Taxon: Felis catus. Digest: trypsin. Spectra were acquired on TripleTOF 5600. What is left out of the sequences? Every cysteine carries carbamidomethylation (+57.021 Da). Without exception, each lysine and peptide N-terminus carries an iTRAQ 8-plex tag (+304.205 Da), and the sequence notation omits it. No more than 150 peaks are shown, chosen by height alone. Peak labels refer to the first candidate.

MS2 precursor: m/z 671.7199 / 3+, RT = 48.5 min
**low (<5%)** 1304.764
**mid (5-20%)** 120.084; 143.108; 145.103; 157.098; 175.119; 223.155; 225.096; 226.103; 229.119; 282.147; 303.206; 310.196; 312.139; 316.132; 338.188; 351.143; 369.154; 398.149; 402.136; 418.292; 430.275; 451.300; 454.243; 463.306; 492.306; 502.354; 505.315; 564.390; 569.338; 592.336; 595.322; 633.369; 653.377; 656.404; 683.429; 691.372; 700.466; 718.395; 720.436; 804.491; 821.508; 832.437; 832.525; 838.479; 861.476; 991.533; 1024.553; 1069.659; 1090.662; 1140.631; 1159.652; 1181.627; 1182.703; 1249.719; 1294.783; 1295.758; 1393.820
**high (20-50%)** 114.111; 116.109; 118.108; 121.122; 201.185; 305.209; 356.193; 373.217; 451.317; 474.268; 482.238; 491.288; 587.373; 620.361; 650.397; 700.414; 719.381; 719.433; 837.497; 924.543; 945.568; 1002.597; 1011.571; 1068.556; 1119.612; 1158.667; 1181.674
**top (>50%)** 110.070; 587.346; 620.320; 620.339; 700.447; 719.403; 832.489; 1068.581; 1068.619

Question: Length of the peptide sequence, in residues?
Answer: It contains 15 residues.

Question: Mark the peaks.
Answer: 175.119 y1 +R, 373.217 y3 +PT, 474.268 y4 +T, 587.346 y5 +L, 700.447 y6 +I, 837.497 y7 +H, 924.543 y8 +S, 1011.571 y9 +S, 1068.581 y10 +G, 1181.674 y11 +I, 1393.820 y13 +VL, 491.288 b1 +W, 620.339 b2 +E, 719.403 b3 +V, 832.489 b4 +L, 945.568 b5 +I, 1002.597 b6 +G, 356.193 y3-17, 569.338 y5-18, 1158.667 b8-18, 463.306 a1, 592.336 a2, 804.491 a4, 229.119 internal EV, 369.154 internal GSSH, 110.070 Imm-H, 114.111 reporter ion, 116.109 reporter ion, 118.108 reporter ion, 121.122 reporter ion

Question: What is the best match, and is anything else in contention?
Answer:
- WEVLIGSSHILTPTR (99%)

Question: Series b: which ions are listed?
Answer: b1, b2, b3, b4, b5 and b6.

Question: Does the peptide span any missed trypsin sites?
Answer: None present.

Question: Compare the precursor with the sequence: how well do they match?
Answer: The theoretical m/z is 671.7193, which gives an error of +0.8 ppm.

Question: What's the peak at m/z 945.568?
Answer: For m/z 945.568, the assignment is b5: the first 5 residues (WEVLI), charge 1+.